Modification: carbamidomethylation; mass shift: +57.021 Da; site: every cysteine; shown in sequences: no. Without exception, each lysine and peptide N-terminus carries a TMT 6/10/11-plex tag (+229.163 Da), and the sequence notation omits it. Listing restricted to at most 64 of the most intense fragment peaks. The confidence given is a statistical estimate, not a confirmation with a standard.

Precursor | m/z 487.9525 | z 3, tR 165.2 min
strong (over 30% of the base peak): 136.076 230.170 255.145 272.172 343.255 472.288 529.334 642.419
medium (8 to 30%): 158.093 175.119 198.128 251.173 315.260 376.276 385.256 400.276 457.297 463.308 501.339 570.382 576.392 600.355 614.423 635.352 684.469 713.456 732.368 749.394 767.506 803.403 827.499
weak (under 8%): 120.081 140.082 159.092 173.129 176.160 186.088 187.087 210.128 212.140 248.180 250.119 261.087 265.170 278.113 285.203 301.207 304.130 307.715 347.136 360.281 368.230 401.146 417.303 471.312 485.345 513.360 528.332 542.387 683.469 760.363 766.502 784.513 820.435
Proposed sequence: LWIANYSLPR - 99%
Mods: only the fixed ones | Calculated mass: 1460.8343 Da | Precursor mass error: +1.0 ppm | Share of listed intensity explained: 71% | Bond coverage: 9 of 9 | From protein: U4/U6 small nuclear ribonucleoprotein Prp4 (PRPF4, O43172) | Protein positions: 179-188 | Organism: Homo sapiens | Neutral mass: 1460.836 Da
Fragment ions:
y1: 175.119
y2: 272.172
y3: 385.256
y4: 472.288
y5: 635.352
y6: 749.394
y7: 820.435
b1: 343.255
b2: 529.334
b3: 642.419
b4: 713.456
b5: 827.499
y1-17: 158.093
y2-17: 255.145
y3-17: 368.230
y6-17: 732.368
y7-17: 803.403
a1: 315.260
a2: 501.339
a3: 614.423
internal-AN: 186.088
internal-NY-28: 250.119
internal-NY: 278.113
Imm-Y: 136.076
Imm-W: 159.092
cleaved tag: 230.170
Another precursor seems to contribute: AVGLLTVISK, charge 3, m/z 486.99; its peaks: y1 376.276, b2 400.276, b3 457.297, y2 463.308, b4 570.382, y3 576.392, b5 683.469, b6 784.513

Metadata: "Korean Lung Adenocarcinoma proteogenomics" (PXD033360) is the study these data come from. Biological source: Homo sapiens. Digest: trypsin. The spectra come from Q Exactive, and fragmentation was by HCD.